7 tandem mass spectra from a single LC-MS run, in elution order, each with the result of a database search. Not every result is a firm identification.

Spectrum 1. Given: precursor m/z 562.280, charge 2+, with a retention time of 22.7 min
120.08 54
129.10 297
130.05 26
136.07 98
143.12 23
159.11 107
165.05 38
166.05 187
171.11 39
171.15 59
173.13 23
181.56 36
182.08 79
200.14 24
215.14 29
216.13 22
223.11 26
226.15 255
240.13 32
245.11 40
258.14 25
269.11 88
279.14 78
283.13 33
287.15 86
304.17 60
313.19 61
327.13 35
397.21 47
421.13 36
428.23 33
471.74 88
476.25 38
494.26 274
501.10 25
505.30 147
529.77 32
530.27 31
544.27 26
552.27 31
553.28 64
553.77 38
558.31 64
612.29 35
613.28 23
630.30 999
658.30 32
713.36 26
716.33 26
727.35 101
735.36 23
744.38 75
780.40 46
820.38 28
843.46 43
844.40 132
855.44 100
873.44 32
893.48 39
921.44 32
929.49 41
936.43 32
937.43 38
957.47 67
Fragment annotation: 182.08 (y1), 269.11 (y2), 397.21 (y3), 494.26 (y4), 820.38 (y7), 304.17 (b2), 258.14 (b4^2), 630.30 (b5), 727.35 (b6), 855.44 (b7), 428.23 (b7^2), 471.74 (b8^2), 476.25 (y4-H2O), 287.15 (b2-NH3), 612.29 (b5-H2O), 613.28 (b5-NH3), 553.28 (precursor-H2O^2), 553.77 (precursor-NH3^2), 216.13 (internal-KS), 226.15 (internal-PK), 313.19 (internal-PKS), 327.13 (internal-PND), 552.27 (internal-PNDPK), 120.08 (imm. F), 136.07 (imm. Y)
Match: FRPNDPKSY [99%]
PTMs: none
Molecular formula: C51H74N14O15
Intensity explained: 56%
Protein: Sodium/potassium-transporting ATPase subunit beta-1 (ATP1B1, P05026)

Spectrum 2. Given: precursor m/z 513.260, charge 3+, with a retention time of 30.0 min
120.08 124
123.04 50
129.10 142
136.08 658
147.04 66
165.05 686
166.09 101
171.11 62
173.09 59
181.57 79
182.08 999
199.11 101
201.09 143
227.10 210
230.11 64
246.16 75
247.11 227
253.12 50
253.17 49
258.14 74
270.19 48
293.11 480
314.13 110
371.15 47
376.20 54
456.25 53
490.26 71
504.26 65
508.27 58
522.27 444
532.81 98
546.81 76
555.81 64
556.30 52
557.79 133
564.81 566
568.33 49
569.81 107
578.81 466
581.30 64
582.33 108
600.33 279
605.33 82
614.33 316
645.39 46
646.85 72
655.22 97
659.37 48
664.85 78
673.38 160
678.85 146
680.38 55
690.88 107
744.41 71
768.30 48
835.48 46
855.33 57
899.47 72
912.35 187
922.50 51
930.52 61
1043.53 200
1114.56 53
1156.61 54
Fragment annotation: 182.08 (y1), 270.19 (b2), 673.38 (b6), 899.47 (b8), 1043.53 (b10), 522.27 (b10^2), 1156.61 (b11), 578.81 (b11^2), 614.33 (b12^2), 678.85 (b13^2), 293.11 (y2-H2O), 253.17 (b2-NH3), 835.48 (b8-CH4SO), 569.81 (b11-H2O^2), 605.33 (b12-H2O^2), 645.39 (a6), 171.11 (internal-GL), 173.09 (internal-AE-CO), 199.11 (internal-PE-CO), 201.09 (internal-AE), 227.10 (internal-PE), 258.14 (internal-SGL), 314.13 (internal-PES), 371.15 (internal-PESG), 136.08 (imm. Y)
Match: LRKM(ox)GAPESGLAEY [99%]
PTMs: oxidation on M4
Molecular formula: C66H108N18O22S
Intensity explained: 54%
Protein: Ferritin heavy chain (FTH1, P02794)

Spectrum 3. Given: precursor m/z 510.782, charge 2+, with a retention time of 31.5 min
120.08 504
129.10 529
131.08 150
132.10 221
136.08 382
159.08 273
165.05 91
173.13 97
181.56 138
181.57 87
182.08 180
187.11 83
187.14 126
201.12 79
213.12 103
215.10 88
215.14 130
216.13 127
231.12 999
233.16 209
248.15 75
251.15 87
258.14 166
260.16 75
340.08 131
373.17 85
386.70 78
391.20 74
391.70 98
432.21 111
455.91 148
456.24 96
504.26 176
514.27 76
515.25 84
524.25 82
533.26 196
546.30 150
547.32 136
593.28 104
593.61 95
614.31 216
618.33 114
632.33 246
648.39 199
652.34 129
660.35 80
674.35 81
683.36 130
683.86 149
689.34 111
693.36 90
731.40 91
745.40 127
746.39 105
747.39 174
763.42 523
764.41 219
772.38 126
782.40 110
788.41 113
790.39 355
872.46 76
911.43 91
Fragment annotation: 132.10 (y1), 648.39 (y6), 763.42 (y7), 159.08 (b2), 258.14 (b3), 373.17 (b4), 689.34 (b7), 790.39 (b8), 745.40 (y7-H2O), 746.39 (y7-NH3), 772.38 (b8-H2O), 386.70 (b8-H2O^2), 131.08 (a2), 432.21 (internal-DTSK)
Match: TGVDTSKTVL [99%]
PTMs: none
Molecular formula: C43H77N11O17
Intensity explained: 25%
Protein: Perilipin-4 (PLIN4, Q96Q06)

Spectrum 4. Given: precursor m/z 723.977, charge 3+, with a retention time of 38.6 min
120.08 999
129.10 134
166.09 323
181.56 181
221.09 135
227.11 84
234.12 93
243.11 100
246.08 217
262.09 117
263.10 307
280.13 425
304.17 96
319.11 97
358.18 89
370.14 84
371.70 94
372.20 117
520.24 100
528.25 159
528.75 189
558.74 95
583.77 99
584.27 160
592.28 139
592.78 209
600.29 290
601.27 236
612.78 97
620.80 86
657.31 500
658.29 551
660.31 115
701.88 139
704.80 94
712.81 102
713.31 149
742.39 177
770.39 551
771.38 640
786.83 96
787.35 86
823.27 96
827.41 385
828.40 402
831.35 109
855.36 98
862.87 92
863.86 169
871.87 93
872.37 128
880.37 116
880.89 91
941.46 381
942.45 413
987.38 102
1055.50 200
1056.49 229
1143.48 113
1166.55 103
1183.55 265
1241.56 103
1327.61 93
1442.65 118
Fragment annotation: 166.09 (y1), 280.13 (y2), 987.38 (y10), 358.18 (b3), 600.29 (b7), 657.31 (b8), 770.39 (b9), 827.41 (b10), 941.46 (b11), 1055.50 (b12), 528.25 (b12^2), 1183.55 (b13), 592.28 (b13^2), 620.80 (b14^2), 1327.61 (b15), 880.37 (b20^2), 263.10 (y2-NH3), 1166.55 (b13-NH3), 583.77 (b13-NH3^2), 712.81 (b16-NH3^2), 871.87 (b20-NH3^2), 742.39 (a9), 243.11 (internal-NQ), 262.09 (internal-NM(ox)), 319.11 (internal-NM(ox)G), 120.08 (imm. F), 713.31 (b16-NH3^2+i), 872.37 (b20-NH3^2+i), 1056.49 (b12+i)
Match: NSRGGGAGLGNNQGSNM(ox)GGGMNF [55%]; else NSRGGGAGLGNNQGSNMGGGM(ox)NF [40%]
Protein: TAR DNA-binding protein 43 (TARDBP, Q13148)

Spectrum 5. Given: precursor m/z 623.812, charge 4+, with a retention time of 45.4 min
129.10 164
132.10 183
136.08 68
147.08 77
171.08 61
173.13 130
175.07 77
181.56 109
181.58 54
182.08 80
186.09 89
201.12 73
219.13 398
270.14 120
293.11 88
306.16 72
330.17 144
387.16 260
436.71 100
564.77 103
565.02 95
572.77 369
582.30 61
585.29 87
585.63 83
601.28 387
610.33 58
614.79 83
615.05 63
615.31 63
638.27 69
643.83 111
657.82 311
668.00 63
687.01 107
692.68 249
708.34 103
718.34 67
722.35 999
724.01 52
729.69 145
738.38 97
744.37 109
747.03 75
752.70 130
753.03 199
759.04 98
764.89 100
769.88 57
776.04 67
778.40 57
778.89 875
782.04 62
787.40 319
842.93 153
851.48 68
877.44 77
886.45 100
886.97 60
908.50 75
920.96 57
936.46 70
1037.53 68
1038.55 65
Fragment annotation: 132.10 (y1), 219.13 (y2), 306.16 (y3), 936.46 (y9), 387.16 (b3), 436.71 (b7^2), 572.77 (b10^2), 601.28 (b11^2), 657.82 (b12^2), 722.35 (b13^2), 778.89 (b14^2), 842.93 (b15^2), 886.45 (b16^2), 668.00 (b18^3), 687.01 (b19^3), 729.69 (b20^3), 201.12 (y2-H2O), 769.88 (b14-H2O^2), 877.44 (b16-H2O^2), 147.08 (internal-SS-CO), 175.07 (internal-SS), 186.09 (internal-AN)
Match: RDDTRIN(deam)SANGLEIKSTEGQSSL [60%]; else RDDTRINSAN(deam)GLEIKSTEGQSSL [35%]
Protein: Limbic system-associated membrane protein (LSAMP, Q13449)

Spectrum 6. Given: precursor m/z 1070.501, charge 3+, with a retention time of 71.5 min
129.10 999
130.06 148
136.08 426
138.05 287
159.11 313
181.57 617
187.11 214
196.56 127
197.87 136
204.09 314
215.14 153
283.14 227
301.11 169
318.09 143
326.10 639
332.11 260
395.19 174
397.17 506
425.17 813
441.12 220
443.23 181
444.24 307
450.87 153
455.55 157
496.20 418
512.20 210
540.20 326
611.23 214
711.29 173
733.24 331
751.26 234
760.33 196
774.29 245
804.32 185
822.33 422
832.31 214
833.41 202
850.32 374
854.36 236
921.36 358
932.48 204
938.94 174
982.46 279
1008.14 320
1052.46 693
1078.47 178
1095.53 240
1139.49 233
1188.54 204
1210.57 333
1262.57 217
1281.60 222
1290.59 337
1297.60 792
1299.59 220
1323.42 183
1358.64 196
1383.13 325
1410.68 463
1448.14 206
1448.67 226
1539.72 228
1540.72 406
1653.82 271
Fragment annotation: 854.36 (y7), 982.46 (y8), 1095.53 (y9), 1210.57 (y10), 1297.60 (y11), 1410.68 (y12), 1539.72 (y13), 187.11 (b2), 444.24 (b4), 833.41 (b8), 932.48 (b9), 159.11 (a2), 332.11 (internal-SED), 443.23 (internal-KEGQ), 136.08 (imm. Y), 1540.72 (y13+i)
Match: SVKEGQGFVSEDEYLEISDIKRDQSGEY at M+2 [90%]
PTMs: none
Molecular formula: C138H211N35O53
Intensity explained: 27%
Protein: Opioid-binding protein/cell adhesion molecule (OPCML, Q14982)

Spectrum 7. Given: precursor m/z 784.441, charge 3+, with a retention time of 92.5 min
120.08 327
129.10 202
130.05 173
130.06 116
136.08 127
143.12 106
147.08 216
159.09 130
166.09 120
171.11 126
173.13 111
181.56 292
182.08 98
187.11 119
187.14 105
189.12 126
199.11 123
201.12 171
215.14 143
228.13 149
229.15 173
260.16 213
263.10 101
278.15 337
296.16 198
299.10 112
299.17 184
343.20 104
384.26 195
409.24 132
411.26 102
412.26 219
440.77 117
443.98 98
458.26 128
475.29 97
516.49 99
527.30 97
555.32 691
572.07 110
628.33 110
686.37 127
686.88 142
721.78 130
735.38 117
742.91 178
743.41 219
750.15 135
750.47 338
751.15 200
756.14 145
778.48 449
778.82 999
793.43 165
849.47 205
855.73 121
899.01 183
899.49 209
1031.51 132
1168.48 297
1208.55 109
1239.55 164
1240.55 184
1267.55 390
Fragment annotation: 147.08 (y1), 260.16 (y2), 458.26 (y4), 555.32 (y5), 527.30 (b5), 1031.51 (b9), 686.37 (b12^2), 742.91 (b13^2), 849.47 (b15^2), 899.01 (b16^2), 130.05 (y1-NH3), 343.20 (y3-H2O), 628.33 (b11-NH3^2), 278.15 (internal-PPT-H2O), 296.16 (internal-PPT), 409.24 (internal-PPTI), 120.08 (imm. F), 686.88 (b12^2+i), 743.41 (b13^2+i)
Match: ARGEINFKDIQVIVNVPPTIQ [90%]
PTMs: none
Molecular formula: C106H175N29O31
Intensity explained: 33%
Protein: Neural cell adhesion molecule 1 (NCAM1, P13591)

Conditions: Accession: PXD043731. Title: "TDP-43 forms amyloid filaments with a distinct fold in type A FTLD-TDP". Sample from Homo sapiens. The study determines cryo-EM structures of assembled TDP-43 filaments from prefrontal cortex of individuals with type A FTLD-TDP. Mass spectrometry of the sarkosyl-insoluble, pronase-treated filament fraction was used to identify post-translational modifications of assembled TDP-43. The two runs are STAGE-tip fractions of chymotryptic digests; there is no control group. Sarkosyl-insoluble, pronase-treated TDP-43 filaments dissolved in HFIP, reduced, alkylated, chymotrypsin-digested, STAGE-tip fractionated; nanoLC C18 (HSS T3) on Orbitrap Eclipse, DDA HCD MS2. Digestion of the proteins employed chymotrypsin. Acquisition details: instrument Orbitrap Eclipse, fragmentation HCD.